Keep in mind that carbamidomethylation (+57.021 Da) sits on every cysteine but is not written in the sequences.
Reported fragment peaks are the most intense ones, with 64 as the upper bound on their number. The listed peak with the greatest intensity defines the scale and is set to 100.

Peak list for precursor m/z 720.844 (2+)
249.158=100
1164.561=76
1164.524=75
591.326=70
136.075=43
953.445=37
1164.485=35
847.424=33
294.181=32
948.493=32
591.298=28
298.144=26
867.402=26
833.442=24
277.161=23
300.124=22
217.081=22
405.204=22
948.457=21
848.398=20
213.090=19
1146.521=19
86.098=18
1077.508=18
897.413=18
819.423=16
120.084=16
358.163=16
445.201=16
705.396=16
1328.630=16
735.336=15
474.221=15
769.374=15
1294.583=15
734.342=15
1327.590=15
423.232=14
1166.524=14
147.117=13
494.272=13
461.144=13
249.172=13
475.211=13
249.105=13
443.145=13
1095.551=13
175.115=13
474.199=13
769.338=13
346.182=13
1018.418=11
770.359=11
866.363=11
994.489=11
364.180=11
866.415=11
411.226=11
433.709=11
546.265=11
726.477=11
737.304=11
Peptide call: LYSEDELPAEFK [0.99]
PTMs: none | Molecular formula: C66H97N13O23 | Matched intensity: 34% | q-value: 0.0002 | Species: Homo sapiens | Observed mass: 1439.673 Da | Stretches of unproven order: L7-E10
Peak assignments:
imm L/I 86.098
imm F 120.084
imm Y 136.075
a2 249.158
y2 294.181
b3-H2O 346.182
b3 364.180
internal ELPA 411.226
b4-H2O 475.211
b6 737.304
y7 833.442
y8 948.457
y9 1077.508
y10-H2O 1146.521
y10 1164.524
b11 1294.583
y11 1327.590

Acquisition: The specimen is from Homo sapiens. Deep one-shot shotgun proteome profiling of an adult human dermal fibroblast cell line using a two-meter monolithic silica C18 capillary column without prefractionation. Triplicate measurements were merged to build a customised protein database for a project on iPS cells. Proteolysis was carried out with trypsin. Recorded on TripleTOF 5600.